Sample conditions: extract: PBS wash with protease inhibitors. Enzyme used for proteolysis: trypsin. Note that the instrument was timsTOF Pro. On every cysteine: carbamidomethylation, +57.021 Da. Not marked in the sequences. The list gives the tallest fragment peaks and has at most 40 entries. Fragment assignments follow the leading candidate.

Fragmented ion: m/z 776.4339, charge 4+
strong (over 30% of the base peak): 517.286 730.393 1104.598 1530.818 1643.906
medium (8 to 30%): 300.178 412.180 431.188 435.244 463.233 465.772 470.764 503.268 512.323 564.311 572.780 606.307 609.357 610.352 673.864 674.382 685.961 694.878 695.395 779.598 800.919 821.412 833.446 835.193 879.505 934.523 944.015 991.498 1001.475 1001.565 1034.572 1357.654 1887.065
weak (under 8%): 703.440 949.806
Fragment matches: 465.772 = y7(2+); 517.286 = b9(2+); 564.311 = b5; 673.864 = b12(2+); 694.878 = y11(2+); 730.393 = y12(2+); 821.412 = b7; 934.523 = y16-H2O(2+); 1104.598 = b10; 1530.818 = y13; 1643.906 = b15
Best match: VVEHVEQVLAIELLAACQGIEFLRPLR [90%]
PTMs: only the fixed ones
Elemental formula: C140H232N38O39S
Precursor error: +0.2 ppm
Measured neutral mass: 3101.706 Da
Stretches of unproven order: V1-V5, E6-Q7, V8-L9, I11-E12, C17-I20, E21-R27